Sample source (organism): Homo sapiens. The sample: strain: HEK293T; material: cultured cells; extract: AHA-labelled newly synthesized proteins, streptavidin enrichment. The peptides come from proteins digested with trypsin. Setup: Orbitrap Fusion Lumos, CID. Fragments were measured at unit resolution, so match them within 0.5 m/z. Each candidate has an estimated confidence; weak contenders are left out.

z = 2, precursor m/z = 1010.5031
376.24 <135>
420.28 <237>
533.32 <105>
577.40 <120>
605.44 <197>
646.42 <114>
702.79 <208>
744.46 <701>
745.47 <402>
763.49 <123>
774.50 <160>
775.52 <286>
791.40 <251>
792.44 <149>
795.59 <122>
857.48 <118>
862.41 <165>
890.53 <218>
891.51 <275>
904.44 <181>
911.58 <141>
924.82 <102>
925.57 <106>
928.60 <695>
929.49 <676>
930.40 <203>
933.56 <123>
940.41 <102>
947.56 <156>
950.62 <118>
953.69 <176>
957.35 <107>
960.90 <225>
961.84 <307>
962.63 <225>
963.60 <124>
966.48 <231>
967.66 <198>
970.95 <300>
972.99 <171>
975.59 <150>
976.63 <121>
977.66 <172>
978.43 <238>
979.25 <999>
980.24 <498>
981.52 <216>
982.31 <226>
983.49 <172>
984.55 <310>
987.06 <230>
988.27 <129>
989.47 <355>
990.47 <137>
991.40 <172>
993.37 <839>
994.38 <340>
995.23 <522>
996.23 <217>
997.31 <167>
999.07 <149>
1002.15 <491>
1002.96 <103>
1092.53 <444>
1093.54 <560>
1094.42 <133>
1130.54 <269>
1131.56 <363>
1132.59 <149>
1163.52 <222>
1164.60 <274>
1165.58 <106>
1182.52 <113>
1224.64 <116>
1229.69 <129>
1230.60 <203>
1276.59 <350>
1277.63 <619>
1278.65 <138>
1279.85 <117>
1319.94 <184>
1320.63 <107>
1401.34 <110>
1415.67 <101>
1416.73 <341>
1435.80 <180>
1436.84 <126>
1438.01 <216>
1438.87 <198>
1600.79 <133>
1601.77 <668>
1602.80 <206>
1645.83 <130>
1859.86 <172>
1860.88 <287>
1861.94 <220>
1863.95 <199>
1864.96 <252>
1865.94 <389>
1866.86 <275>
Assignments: 376.24 [y4]; 420.28 [b1]; 577.40 [a3]; 605.44 [b3]; 744.46 [y8]; 745.47 [y8 iso1]; 774.50 [b4-17]; 791.40 [b4]; 792.44 [b4 iso1]; 857.48 [y9]; 862.41 [a5]; 890.53 [b5]; 928.60 [y10]; 977.66 [b6]; 1092.53 [b7]; 1130.54 [y12]; 1163.52 [b8]; 1229.69 [y13]; 1276.59 [b9]; 1415.67 [y14]; 1600.79 [y16]
Best hit: [+304.2071]-DGQWVSDALPAAEGGSR (99%)
Modifications: a TMTpro tag on the N-terminus | Elemental formula: C80[13C]7H135N23[15N]2O30 | Share of listed intensity explained: 22% | Bond coverage: 9 of 16 | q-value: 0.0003 | Taxon: Homo sapiens | Measured neutral mass: 2018.992 Da